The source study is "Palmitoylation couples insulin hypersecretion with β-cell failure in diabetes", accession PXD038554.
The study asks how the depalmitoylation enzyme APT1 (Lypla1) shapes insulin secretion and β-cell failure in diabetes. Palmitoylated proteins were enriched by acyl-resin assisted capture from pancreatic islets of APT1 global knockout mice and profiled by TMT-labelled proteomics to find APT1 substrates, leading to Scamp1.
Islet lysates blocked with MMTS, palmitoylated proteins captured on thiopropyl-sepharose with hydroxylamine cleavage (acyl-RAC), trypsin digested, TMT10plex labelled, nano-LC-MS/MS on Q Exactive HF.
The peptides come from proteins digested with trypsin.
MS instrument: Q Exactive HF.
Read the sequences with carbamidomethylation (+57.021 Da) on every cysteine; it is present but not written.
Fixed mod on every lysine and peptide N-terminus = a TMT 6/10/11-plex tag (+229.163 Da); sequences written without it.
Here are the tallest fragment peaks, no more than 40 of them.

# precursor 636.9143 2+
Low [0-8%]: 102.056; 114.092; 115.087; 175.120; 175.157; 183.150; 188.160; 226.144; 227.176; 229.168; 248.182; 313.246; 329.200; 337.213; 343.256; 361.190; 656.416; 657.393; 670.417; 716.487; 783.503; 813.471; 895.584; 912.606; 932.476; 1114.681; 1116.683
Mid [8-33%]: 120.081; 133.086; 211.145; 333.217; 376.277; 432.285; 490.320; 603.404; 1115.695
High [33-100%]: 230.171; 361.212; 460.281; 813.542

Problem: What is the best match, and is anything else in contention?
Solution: MVPLLNK
Confidence: firm, 99%

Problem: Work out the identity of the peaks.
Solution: 230.171 is tag ion, 361.212 is b1, 813.542 is y5, 460.281 is b2, 333.217 is a1, 432.285 is a2, 603.404 is y3, 376.277 is y1, 490.320 is y2, 211.145 is int(PL), 912.606 is y6, 183.150 is int(PL-28), 716.487 is y4, 670.417 is b4, 783.503 is b5, 895.584 is y6-17, 227.176 is int(LL)

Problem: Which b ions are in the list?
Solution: b1, b2, b4 and b5.